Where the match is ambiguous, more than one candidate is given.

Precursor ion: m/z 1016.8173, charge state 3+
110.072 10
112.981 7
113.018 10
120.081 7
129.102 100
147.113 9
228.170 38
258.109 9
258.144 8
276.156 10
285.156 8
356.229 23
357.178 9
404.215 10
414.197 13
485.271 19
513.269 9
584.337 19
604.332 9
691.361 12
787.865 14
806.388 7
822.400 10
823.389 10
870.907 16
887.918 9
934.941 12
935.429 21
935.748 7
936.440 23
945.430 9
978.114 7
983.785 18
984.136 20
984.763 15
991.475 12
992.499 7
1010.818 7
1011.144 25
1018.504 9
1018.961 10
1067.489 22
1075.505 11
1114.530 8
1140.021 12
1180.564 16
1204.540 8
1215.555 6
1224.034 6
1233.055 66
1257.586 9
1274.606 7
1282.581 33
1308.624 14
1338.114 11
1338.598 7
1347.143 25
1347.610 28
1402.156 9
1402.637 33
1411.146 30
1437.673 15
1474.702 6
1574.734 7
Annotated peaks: y1 at 147.113, y2 at 276.156, y3 at 404.215, y5 at 604.332, y6 at 691.361, y7 at 822.400, y8 at 936.440, y9 at 1067.489, y10 at 1180.564, y11 at 1308.624, y12 at 1437.673, y13 at 1574.734, y13++ at 787.865, y14++ at 823.389, y15++ at 887.918, y16++ at 945.430, y17++ at 1018.961, y18++ at 1075.505, y19++ at 1140.021, y20++ at 1204.540, y21++ at 1233.055, y22++ at 1282.581, y24++ at 1411.146, y25+++ at 983.785, b2 at 228.170, b3 at 356.229, b4 at 485.271, b5 at 584.337, b11 at 1274.606, b13 at 1474.702, b14++ at 806.388, b15++ at 870.907, b16++ at 934.941, b17++ at 991.475, y1-H2O at 129.102, y2-H2O at 258.144, y21-H2O++ at 1224.034, y23-H2O++ at 1338.114, y23-NH3++ at 1338.598, y24-H2O++ at 1402.156, y24-NH3++ at 1402.637, b11-NH3 at 1257.586, prec-H2O+++ at 1010.818, prec-NH3+++ at 1011.144, QE internal at 258.109, QEV internal at 357.178, QEVG internal at 414.197, H immonium at 110.072, F immonium at 120.081
Interpretation: VKQEVGEELFDEAHEQLMNMSSLQEK
Match probability: 0.99
Molecular formula: C129H206N34O47S2; Precursor error: +2.8 ppm; Bond coverage: 24 of 25; Measured neutral mass: 3047.430 Da; Residues the ladder does not order: S22-L23

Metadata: Sample species: Scophthalmus maximus. Sample details: material: liver lipid droplets; time: 48 hours post-injection; treatment: PBS injection (control). The protease here was trypsin. Peptides were fragmented with HCD and the spectra were recorded on Q Exactive HF.